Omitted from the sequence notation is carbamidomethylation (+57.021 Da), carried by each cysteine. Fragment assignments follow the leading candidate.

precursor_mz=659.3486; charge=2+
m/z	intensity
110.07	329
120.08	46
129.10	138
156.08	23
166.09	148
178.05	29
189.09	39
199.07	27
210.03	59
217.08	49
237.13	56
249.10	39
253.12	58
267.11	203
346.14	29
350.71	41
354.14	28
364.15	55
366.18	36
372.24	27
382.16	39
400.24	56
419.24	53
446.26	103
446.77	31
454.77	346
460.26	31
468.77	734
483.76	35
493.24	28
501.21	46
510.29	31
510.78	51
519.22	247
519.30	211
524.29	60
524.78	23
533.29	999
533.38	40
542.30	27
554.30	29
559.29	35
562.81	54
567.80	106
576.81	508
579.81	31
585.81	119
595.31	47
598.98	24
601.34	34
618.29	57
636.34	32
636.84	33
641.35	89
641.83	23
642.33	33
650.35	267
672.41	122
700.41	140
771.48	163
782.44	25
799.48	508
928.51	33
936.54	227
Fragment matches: 166.09 = y1 +F | 253.12 = y2 +S | 382.16 = y3 +E | 519.22 = y4 +H | 618.29 = y5 +V | 595.31 = y10++ | 372.24 = b3 +KSR | 601.34 = b5 +TQ | 700.41 = b6 +V | 350.71 = b6++ | 799.48 = b7 +V | 400.24 = b7++ | 936.54 = b8 +H | 468.77 = b8++ | 533.29 = b9++ +E | 576.81 = b10++ +S | 364.15 = y3-H2O | 501.21 = y4-H2O | 460.26 = b8-NH3++ | 524.29 = b9-H2O++ | 524.78 = b9-NH3++ | 567.80 = b10-H2O++ | 672.41 = a6 | 771.48 = a7 | 650.35 = parent-H2O++ | 189.09 = int. ES-CO | 199.07 = int. ES-H2O | 217.08 = int. ES | 237.13 = int. VH | 249.10 = int. HE-H2O | 267.11 = int. HE | 354.14 = int. HES | 366.18 = int. VHE | 110.07 = imm. H | 120.08 = imm. F
Ranking:
  KSRTQVVHESF - 99%
Molecular formula: C57H92N18O18
Monoisotopic mass: 1316.6837 Da
Error: -0.8 ppm
Matched intensity: 76%
Cleavages seen: 8 of 10
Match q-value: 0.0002
Protein's organism: Homo sapiens
Precursor neutral mass: 1316.683 Da
Order not shown by the fragments: S2-R3, T4-Q5

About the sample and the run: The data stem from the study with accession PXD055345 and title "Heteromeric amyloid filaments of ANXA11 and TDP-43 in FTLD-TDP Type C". Sample: Homo sapiens. Recorded for this sample: material: prefrontal cortex, sarkosyl-insoluble filament extract; clinical group: FTLD-TDP type C; extract: sarkosyl-insoluble, chymotrypsin digest; fraction: 2. The digest was prepared with chymotrypsin. Instrument: Q Exactive Plus; fragmentation: HCD.